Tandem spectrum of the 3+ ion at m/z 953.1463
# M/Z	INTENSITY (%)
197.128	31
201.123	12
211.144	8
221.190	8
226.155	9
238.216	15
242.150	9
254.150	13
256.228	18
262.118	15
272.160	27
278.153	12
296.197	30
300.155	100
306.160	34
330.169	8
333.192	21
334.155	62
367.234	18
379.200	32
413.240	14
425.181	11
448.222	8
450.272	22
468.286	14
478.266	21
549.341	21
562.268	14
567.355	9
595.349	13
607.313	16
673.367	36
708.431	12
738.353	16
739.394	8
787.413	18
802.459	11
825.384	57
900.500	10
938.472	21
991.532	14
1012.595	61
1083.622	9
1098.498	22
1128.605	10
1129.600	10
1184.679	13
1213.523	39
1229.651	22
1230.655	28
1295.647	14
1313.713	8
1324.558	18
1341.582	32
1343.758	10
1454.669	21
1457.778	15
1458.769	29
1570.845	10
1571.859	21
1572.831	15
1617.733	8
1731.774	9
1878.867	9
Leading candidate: GEILPVVATVFNYLQDC[Carbamidomethyl]ISMEVTMK - near certain
Modifications: carbamidomethylation on C17 | Elemental formula: C127H205N29O39S3 | Theoretical neutral mass: 2856.4112 Da | Precursor error: +2.1 ppm | Stretches of unproven order: G1-I3, P5-V7, A8-F11, M24-K25
Annotation:
a3: 272.160
y2: 278.153
int PVV: 296.197
b3: 300.155
int PVVA: 367.234
y3: 379.200
b4: 413.240
int FNY: 425.181
y4: 478.266
y5: 607.313
b7: 708.431
y6: 738.353
y7: 825.384
y8: 938.472
y9: 1098.498
y10: 1213.523
y11-NH3: 1324.558
y11: 1341.582
y12: 1454.669
y13: 1617.733
y14: 1731.774

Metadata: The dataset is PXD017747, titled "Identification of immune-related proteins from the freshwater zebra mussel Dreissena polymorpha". The sample is from Dreissena polymorpha. Digestion protease: trypsin. The peptides were measured on Q Exactive HF.